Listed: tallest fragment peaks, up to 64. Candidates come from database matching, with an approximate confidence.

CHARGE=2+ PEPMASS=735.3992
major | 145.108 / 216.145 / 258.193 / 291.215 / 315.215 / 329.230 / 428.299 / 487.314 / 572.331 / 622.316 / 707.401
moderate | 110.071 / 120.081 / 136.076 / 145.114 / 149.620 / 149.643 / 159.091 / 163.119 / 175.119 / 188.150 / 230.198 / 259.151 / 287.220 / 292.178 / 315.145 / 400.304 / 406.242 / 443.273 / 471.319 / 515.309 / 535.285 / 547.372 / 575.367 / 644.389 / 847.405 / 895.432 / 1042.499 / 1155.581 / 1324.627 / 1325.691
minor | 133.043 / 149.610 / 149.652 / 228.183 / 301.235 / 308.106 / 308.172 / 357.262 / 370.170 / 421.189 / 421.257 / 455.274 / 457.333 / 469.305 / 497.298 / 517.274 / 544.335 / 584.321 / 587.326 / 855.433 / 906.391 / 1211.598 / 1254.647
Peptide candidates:
#1 [iTRAQ4plex]-AVLFC[Carbamidomethyl]LSEDK[iTRAQ4plex] (secure)
Modified residues: an iTRAQ 4-plex tag on the N-terminus, carbamidomethylation on C5 and an iTRAQ 4-plex tag on K10; Elemental formula: C60[13C]6H108N14[15N]2O19S; Calculated mass: 1468.7839 Da; Backbone bonds with an ion: 8 of 9; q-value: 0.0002; From protein: Cofilin-1 (Cfl1, P18760); Location: 35-44; Observed mass: 1468.784 Da
Annotation:
291.215  y1
406.242  y2
535.285  y3
622.316  y4
895.432  y6
1042.499  y7
1155.581  y8
1254.647  y9
216.145  b1
315.215  b2
428.299  b3
575.367  b4
517.274  y3-H2O
188.150  a1
287.220  a2
400.304  a3
547.372  a4
421.189  LFC[Carbamidomethyl] internal
120.081  imm F
133.043  imm C(cam)
145.108  cleaved tag

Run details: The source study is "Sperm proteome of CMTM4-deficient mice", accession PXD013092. Species sampled: Mus musculus. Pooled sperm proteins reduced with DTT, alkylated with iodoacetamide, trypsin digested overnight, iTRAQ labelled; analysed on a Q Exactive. The sample: material: sperm; itraq mix: Cmtm4 knockout and wild type. Proteolysis was carried out with trypsin. The measurements were made on Q Exactive.